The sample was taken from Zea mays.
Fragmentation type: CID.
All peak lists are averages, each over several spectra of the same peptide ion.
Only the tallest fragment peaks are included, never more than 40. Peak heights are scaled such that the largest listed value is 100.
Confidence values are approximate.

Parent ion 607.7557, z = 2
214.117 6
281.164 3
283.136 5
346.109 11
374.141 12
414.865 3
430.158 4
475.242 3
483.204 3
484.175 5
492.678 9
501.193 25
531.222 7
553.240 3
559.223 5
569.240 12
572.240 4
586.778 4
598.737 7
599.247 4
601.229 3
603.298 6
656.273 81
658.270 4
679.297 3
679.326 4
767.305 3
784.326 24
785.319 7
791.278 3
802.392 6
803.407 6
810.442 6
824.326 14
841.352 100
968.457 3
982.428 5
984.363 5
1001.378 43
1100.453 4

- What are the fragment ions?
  [(569.24, "y4"), (656.27, "y5 +S"), (784.33, "y6 +Q"), (841.35, "y7 +G"), (1001.38, "y8 +C(cam)"), (501.19, "y8^2"), (1100.45, "y9 +V"), (214.12, "b3 +GGV"), (374.14, "b4 +C(cam)"), (559.22, "b6 +GQ"), (767.31, "y6-NH3"), (824.33, "y7-NH3"), (984.36, "y8-NH3"), (492.68, "y8-NH3^2"), (531.22, "a6"), (598.74, "parent-H2O^2"), (346.11, "internal C(cam)GQ"), (599.25, "parent-H2O^2+i"), (785.32, "y6+i")]

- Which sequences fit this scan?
  * GGVC(cam)GQSSC(cam)FR	99%